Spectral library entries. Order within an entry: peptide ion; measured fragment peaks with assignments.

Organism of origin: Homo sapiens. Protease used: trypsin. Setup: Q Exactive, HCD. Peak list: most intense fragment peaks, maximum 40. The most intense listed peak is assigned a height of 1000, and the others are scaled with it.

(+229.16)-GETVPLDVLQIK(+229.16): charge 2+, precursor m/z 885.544
616.351/1000 [b4+],
517.282/958 [b3+],
230.170/751 [whole tag],
376.276/704 [y1+],
1154.738/653 [y8+],
941.515/644 [b7+],
588.356/479 [a4+],
416.235/419 [b2+],
489.361/395 [y2+],
326.171/351 [PLD internal],
829.573/286 [y5+],
489.287/265 [a3+],
617.419/262 [y3+],
730.503/256 [y4+],
1040.583/245 [b8+],
1153.663/169 [b9+],
388.240/168 [a2+],
425.239/166 [VPLD internal],
1615.966/151,
598.340/137 [b4-H2O+],
473.256/134,
1612.957/132,
248.181/130,
1281.725/129 [b10+],
287.192/123 [b1+],
826.488/114 [b6+],
572.324/110,
944.598/99 [y6+],
120.081/95,
136.076/91,
397.244/84,
499.271/83 [b3-H2O+],
666.385/83 [PLDVLQ internal],
538.325/83 [PLDVL internal],
600.391/82 [y3-NH3+],
544.331/76,
1611.949/75,
227.103/74,
1394.807/62 [b11+],
175.119/59
Assignment confidence: 99%

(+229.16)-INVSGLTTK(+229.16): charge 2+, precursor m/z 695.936
230.170/1000 [whole tag],
457.297/467 [b2+],
1233.739/416,
835.508/333 [y6+],
343.254/322 [b1+],
315.259/279 [a1+],
578.370/259 [y3+],
376.275/259 [y1+],
1048.620/254 [y8+],
760.347/212,
1236.747/205,
416.234/193,
748.478/178 [y5+],
556.365/172 [b3+],
477.322/171 [y2+],
1232.737/171,
700.420/154 [b5+],
528.370/154 [a3+],
813.502/147 [b6+],
630.313/130,
598.665/130,
1235.746/127,
598.999/110,
643.397/109 [b4+],
175.119/101,
934.570/95 [y7+],
687.427/88 [precursor-NH3++],
686.702/86,
673.923/83,
785.509/77 [a6+],
304.162/77,
806.939/76,
270.108/76,
248.181/76,
1033.612/74,
213.087/69,
914.552/68 [b7+],
235.119/68,
1161.701/66,
120.081/61
Assignment confidence: 99%

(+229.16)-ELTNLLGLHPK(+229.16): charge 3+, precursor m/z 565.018
473.328/1000 [y2+],
687.387/430 [b4+],
970.577/312 [b7+],
800.472/280 [b5+],
376.275/224 [y1+],
230.170/220 [whole tag],
913.555/110 [b6+],
331.218/100 [a1+],
359.213/96 [b1+],
573.344/92 [b3+],
472.296/78 [b2+],
772.476/76 [a5+],
1083.660/56 [b8+],
780.492/44 [y5+],
187.144/43,
305.697/42 [y3++],
659.393/40 [b10++],
610.387/38 [y3+],
472.327/37,
669.375/35 [b4-H2O+],
237.168/34 [y2++],
828.432/34,
555.334/33 [b3-H2O+],
527.339/33,
1055.666/32 [a8+],
499.344/30,
447.313/30,
344.145/29,
248.181/27,
592.378/26 [y3-H2O+],
457.298/25,
250.176/25,
296.692/25,
530.353/24,
400.740/24,
322.221/24,
643.434/24,
290.161/22,
444.302/21 [a2+],
335.192/20
Assignment confidence: 99%